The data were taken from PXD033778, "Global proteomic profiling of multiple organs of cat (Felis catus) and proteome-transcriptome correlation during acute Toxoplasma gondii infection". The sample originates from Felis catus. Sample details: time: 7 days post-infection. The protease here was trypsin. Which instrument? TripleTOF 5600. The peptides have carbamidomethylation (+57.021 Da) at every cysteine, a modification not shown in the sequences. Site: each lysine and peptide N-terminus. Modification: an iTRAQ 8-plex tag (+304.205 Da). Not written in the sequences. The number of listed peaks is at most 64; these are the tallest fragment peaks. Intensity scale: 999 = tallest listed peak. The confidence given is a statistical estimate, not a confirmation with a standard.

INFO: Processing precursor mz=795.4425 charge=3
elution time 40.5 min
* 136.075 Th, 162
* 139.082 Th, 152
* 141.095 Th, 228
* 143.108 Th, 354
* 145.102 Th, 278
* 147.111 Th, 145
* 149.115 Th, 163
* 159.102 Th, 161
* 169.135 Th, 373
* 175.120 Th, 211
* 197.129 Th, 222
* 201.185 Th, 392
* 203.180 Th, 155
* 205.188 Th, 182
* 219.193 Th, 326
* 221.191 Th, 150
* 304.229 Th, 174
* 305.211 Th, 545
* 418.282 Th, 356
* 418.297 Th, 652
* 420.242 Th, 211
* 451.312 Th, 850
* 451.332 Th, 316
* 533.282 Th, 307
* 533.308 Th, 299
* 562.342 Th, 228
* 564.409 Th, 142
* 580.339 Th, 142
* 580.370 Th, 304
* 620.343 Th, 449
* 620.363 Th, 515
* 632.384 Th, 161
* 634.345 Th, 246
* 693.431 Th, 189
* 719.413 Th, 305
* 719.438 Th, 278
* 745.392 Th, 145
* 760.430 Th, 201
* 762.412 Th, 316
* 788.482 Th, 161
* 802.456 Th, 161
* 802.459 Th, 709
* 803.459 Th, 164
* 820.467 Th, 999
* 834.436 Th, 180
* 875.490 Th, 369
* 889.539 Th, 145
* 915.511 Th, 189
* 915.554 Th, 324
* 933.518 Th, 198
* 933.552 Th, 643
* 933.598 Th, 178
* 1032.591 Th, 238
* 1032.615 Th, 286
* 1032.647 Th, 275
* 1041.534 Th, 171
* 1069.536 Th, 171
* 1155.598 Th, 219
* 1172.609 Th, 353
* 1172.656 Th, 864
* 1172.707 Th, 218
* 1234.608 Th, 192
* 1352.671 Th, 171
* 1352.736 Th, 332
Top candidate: LSDVTLVPVSCSELEK, probability 99%
Mass error: -3.1 ppm; Intensity explained: 37%; Cleavages seen: 10 of 15; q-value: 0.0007; Protein's organism: Felis catus
Peak assignments:
820.467	b(5)
451.312	y(1)
802.459	b(5)-H2O
418.297	b(1)
933.552	b(6)
305.211	whole tag
620.363	b(3)
915.554	b(6)-H2O
719.413	b(4)
580.370	y(2)
1032.615	b(7)
562.342	y(2)-H2O
693.431	y(3)
1069.536	y(6)
1352.671	y(9)
803.459	b(5)-H2O M+1